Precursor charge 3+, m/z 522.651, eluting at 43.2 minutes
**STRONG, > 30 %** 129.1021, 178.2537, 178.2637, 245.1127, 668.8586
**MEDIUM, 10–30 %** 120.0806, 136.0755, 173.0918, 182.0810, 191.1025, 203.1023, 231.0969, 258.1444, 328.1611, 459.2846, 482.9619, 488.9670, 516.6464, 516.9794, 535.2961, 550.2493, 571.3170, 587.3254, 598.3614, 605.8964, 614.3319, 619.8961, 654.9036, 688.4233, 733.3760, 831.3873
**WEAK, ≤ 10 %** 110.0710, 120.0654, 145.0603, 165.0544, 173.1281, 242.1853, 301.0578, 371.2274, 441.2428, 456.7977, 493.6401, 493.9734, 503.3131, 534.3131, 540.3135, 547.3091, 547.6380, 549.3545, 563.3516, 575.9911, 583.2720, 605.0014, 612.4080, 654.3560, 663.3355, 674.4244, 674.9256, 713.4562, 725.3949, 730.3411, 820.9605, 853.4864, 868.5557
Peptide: SGLLKLTKANVIHAT (high)
Calculated mass: 1564.9301 Da
Cleavages seen: 14 of 14
From protein: Prenylcysteine oxidase 1-like (PCYOX1L, Q8NBM8)
Organism: Homo sapiens
Order not shown by the fragments: none
Interpreted peaks: 110.0710: immonium H | 120.0654: y1 | 145.0603: b2 | 173.0918: y2-H2O | 191.1025: y2 | 258.1444: b3 | 328.1611: y3 | 371.2274: b4 | 441.2428: y4 | 456.7977: b9 2+ | 493.6401: y14 3+ | 493.9734: y14 3+ M+1 | 516.6464: prec-H2O 3+ | 516.9794: prec-NH3 3+ | 534.3131: y10 2+ | 540.3135: y5 | 563.3516: b11 2+ | 598.3614: y11 2+ | 612.4080: b6 | 619.8961: b12 2+ | 654.3560: y6 | 654.9036: y12 2+ | 688.4233: b13 2+ | 713.4562: b7 | 725.3949: y7 | 853.4864: y8

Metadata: organism=Homo sapiens. Conditions of this sample: material: brain tumor tissue; clinical group: medulloblastoma; extract: HLA class II immunoprecipitation (Tü39 and L243). Protease: none. Setup: Orbitrap Fusion Lumos, HCD.